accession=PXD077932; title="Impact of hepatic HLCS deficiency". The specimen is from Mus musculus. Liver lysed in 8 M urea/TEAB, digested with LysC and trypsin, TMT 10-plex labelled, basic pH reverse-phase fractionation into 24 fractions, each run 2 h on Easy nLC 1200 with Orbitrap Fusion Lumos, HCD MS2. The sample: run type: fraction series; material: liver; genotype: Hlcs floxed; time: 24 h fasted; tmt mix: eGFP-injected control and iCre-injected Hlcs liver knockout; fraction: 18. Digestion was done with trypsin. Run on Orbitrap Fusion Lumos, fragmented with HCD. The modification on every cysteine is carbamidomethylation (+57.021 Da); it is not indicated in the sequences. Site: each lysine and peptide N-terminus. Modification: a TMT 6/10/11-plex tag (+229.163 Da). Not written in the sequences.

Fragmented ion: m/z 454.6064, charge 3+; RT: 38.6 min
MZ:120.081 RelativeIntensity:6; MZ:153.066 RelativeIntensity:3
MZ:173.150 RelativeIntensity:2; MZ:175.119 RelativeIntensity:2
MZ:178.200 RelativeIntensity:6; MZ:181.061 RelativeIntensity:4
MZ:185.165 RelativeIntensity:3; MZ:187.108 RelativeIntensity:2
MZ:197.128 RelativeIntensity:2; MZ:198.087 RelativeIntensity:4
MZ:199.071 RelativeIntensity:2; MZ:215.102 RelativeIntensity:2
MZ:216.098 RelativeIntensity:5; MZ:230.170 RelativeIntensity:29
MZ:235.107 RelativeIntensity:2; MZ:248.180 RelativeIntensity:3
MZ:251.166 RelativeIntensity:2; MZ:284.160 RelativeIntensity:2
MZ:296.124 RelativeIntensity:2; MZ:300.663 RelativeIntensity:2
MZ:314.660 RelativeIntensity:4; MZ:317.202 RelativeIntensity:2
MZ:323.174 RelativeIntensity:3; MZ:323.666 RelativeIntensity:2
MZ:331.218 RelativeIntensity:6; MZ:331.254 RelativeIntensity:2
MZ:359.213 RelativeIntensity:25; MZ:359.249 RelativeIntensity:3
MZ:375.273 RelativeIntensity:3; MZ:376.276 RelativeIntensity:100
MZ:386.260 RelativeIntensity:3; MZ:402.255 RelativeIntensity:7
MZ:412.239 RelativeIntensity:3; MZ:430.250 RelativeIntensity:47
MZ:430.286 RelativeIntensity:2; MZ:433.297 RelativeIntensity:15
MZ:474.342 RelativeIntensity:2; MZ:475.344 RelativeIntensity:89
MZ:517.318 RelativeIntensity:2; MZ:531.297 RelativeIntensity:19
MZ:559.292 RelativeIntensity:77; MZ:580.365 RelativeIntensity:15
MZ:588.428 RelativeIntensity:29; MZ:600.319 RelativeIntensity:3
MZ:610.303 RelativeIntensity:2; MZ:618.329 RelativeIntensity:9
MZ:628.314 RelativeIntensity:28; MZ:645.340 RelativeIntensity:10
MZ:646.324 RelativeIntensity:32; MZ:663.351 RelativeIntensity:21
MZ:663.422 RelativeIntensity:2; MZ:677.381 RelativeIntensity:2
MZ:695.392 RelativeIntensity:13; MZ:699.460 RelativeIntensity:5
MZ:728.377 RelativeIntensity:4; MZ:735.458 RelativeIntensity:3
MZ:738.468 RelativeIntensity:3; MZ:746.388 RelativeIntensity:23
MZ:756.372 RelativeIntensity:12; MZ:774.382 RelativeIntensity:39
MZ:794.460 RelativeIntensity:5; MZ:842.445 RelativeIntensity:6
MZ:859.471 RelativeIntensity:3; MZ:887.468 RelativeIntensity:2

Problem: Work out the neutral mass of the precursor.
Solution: By the relation M = (m/z − 1.00728) × 3, M is 1360.797 Da.

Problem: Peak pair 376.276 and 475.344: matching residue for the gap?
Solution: The gap comes to 99.068. The residue that fits is valine (V), residue mass 99.068.

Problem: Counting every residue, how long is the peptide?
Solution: 8 residues long.

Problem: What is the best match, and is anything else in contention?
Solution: EAESQLVK
Reliability: confident

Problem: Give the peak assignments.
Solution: y(1) = 376.28; y(2) = 475.34; y(3) = 588.43; b(1) = 359.21; b(2) = 430.25; b(3) = 559.29; b(4) = 646.32; b(5) = 774.38; b(6) = 887.47; y(1)-NH3 = 359.25; y(4)-NH3 = 699.46; b(2)-H2O = 412.24; b(4)-H2O = 628.31; b(5)-H2O = 756.37; a(1) = 331.22; a(2) = 402.26; a(3) = 531.30; a(4) = 618.33; a(5) = 746.39; a(6) = 859.47; internal-SQ-H2O = 198.09; internal-SQ = 216.10; whole tag = 230.17